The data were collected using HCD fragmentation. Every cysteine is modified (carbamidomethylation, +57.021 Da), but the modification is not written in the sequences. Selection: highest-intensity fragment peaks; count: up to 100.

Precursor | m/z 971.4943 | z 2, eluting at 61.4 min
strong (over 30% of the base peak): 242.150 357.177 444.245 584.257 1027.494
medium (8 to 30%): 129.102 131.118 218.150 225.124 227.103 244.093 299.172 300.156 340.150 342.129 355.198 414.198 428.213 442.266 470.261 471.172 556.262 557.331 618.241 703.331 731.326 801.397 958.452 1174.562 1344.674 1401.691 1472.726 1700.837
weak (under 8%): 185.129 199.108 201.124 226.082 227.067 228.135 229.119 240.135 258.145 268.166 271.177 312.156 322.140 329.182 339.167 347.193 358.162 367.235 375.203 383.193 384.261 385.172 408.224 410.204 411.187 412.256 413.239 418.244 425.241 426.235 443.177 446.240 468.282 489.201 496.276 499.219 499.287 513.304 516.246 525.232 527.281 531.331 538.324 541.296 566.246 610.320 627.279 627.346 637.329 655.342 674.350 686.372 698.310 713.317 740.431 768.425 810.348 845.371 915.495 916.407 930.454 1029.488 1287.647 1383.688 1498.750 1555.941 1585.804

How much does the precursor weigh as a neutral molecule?
It comes to 1940.974 Da, via (m/z − 1.00728) × 2.

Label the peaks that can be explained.
218.150: y2; 347.193: y3; 444.245: y4; 557.331: y5; 686.372: y6; 801.397: y7; 1027.494: y9; 1174.562: y10; 1287.647: y11; 1344.674: y12; 1401.691: y13; 1472.726: y14; 1585.804: y15; 1700.837: y16; 242.150: b2; 357.177: b3; 470.261: b4; 541.296: b5; 655.342: b7; 768.425: b8; 915.495: b9; 1498.750: b14; 201.124: y2-NH3; 426.235: y4-H2O; 1383.688: y13-H2O; 225.124: b2-NH3; 339.167: b3-H2O; 340.150: b3-NH3; 637.329: b7-H2O; 329.182: a3; 442.266: a4; 513.304: a5; 627.346: a7; 740.431: a8; 185.129: int(LA); 199.108: int(PE-CO); 227.103: int(PE); 228.135: int(GGI); 229.119: int(DL); 240.135: int(EK-H2O); 244.093: int(QD); 258.145: int(EK); 299.172: int(LAGG); 300.156: int(DLA); 342.129: int(PED); 355.198: int(PEK); 358.162: int(DEI); 375.203: int(GGIF); 428.213: int(QDLA); 468.282: int(IPEK); 471.172: int(PEDE); 489.201: int(FPED); 584.257: int(PEDEI)

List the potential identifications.
LQDLAGGIFPEDEIPEKA
Assignment confidence: 0.99

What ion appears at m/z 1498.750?
The annotation at m/z 1498.750 is b14, which stands for the first 14 residues (LQDLAGGIFPEDEI), charge 1+.